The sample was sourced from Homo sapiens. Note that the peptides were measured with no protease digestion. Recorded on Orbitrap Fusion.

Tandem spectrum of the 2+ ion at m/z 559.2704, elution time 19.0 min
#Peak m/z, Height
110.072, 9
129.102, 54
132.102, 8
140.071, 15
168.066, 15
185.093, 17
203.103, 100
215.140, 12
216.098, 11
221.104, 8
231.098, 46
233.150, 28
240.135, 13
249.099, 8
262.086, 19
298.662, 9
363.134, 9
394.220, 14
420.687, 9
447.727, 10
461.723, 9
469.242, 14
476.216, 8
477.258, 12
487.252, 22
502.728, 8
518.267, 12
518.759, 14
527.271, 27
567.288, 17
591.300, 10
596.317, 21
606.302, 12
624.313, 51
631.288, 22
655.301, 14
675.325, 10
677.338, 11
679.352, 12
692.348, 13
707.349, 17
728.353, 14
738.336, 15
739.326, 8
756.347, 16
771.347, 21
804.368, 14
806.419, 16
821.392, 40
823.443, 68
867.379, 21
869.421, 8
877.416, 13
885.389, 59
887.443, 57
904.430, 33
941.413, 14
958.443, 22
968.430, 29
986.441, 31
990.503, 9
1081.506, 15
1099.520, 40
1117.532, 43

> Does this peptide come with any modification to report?
Yes, oxidation on M6.

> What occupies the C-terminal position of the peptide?
Residue: leucine or isoleucine (L/I).

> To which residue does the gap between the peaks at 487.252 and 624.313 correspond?
The match is histidine (H): gap 137.061, residue mass 137.059.

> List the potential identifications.
TEKQHM[Oxidation]NTI [99%]

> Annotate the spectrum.
y1	132.102
y2	233.150
y5	631.288
y7	887.443
b2	231.098
b4	487.252
b5	624.313
b6	771.347
b7	885.389
b8	986.441
y2-H2O	215.140
y4-H2O	476.216
y5-CH4SO	567.288
y7-CH4SO	823.443
b4-H2O	469.242
b5-H2O	606.302
b6-CH4SO	707.349
b7-CH4SO	821.392
b7-H2O	867.379
b8-H2O	968.430
a2	203.103
a5	596.317
a8	958.443
precursor-CH4SO 2+	527.271
precursor	1117.532
internal NT	216.098
internal M[Oxidation]N	262.086
internal M[Oxidation]NT	363.134
internal KQH	394.220
immonium H	110.072